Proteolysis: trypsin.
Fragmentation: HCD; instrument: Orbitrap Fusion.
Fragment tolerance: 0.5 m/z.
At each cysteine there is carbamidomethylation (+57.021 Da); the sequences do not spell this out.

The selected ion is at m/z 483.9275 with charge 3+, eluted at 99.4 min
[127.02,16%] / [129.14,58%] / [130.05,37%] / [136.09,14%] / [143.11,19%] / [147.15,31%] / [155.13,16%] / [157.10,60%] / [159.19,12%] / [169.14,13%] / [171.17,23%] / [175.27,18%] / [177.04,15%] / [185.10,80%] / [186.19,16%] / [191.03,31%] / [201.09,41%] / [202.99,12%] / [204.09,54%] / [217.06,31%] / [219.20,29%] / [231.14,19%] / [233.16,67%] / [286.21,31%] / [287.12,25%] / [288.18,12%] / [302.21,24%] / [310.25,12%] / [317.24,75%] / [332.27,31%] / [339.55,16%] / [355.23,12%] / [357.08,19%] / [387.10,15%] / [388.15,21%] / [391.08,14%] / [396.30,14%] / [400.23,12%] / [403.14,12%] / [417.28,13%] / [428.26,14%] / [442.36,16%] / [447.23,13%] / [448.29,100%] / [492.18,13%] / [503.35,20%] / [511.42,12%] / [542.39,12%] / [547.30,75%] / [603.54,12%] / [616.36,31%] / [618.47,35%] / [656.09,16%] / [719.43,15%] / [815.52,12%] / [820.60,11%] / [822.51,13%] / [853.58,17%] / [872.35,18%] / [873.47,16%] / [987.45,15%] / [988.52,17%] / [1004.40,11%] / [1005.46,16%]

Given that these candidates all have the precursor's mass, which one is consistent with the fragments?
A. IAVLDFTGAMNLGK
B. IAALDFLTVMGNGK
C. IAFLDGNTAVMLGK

Choice C (IAFLDGNTAVMLGK). Match counts for b and y ions: 6 for A, 4 for B and 13 for C.

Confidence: very high
Ion assignments: {"y(4)": 448.29, "b(2)": 185.10, "y(3)": 317.24, "y(5)": 547.30, "a(2)": 157.10, "y(1)-H2O": 129.14, "y(2)": 204.09, "y(6)": 618.47, "b(3)": 332.27, "y(1)": 147.15, "y(10)^2": 503.35, "y(10)-NH3": 988.52, "y(10)": 1005.46, "y(7)": 719.43, "y(3)^2": 159.19}